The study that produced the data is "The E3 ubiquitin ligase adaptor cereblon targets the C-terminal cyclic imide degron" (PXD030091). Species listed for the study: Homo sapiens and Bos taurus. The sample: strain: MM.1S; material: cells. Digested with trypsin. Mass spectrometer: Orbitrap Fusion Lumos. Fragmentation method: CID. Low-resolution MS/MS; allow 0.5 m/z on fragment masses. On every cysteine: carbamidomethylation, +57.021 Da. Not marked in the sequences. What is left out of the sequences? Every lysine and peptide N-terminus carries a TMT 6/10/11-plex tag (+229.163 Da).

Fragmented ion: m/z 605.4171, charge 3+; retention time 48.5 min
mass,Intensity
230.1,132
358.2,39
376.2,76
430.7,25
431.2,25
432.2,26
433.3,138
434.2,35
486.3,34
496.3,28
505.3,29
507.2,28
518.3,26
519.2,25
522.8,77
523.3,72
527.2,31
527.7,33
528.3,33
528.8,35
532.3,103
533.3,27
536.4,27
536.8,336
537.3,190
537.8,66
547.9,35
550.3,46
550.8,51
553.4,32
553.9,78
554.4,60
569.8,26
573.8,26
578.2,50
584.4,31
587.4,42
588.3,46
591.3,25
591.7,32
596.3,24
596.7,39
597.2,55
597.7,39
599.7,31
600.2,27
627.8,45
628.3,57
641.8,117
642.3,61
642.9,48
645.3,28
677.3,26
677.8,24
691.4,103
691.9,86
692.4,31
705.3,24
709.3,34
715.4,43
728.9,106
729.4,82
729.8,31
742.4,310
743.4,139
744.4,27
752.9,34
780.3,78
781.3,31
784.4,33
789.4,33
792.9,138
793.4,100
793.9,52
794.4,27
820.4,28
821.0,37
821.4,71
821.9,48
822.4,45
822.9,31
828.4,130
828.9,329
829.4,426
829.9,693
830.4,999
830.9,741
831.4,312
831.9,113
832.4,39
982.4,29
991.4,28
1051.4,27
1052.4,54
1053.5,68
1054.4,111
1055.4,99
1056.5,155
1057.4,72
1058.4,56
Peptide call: QKKPLVGK
Assignment confidence: high, 90%
Mods: only the fixed ones
Molecular formula: C73[13C]16H156N16[15N]4O18
Mass error: -1.6 ppm
Residues whose order the peaks leave open: none
Fragment assignments:
y1	376.2
y2	433.3
y3	532.3
y4	645.3
y5	742.4
y7^2	728.9
b2	715.4
b3^2	536.8
b5^2	641.8
b6^2	691.4
y2 iso1	434.2
y3 iso1	533.3
y5 iso1	743.4